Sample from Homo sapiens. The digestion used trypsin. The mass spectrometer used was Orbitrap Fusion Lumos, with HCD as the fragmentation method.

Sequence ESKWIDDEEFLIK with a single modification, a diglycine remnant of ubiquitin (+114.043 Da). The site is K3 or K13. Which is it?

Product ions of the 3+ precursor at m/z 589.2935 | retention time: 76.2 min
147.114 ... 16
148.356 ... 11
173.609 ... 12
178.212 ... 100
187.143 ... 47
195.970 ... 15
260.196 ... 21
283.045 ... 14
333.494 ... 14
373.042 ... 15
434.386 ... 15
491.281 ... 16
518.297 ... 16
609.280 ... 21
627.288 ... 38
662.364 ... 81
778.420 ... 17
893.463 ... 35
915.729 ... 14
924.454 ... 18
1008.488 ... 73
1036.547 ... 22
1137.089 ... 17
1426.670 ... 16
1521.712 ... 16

The location is K3: ESK[GG]WIDDEEFLIK. With the modification on K3 there is a fit to y(3)^2+ at 187.143, y(7) at 893.463 and y(8) at 1008.488; with it on K13 there is not.

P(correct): 0.99
Ions assigned:
147.11 → y(1)
260.20 → y(2)
187.14 → y(3)^2+
778.42 → y(6)
893.46 → y(7)
1008.49 → y(8)
627.29 → b(4)-18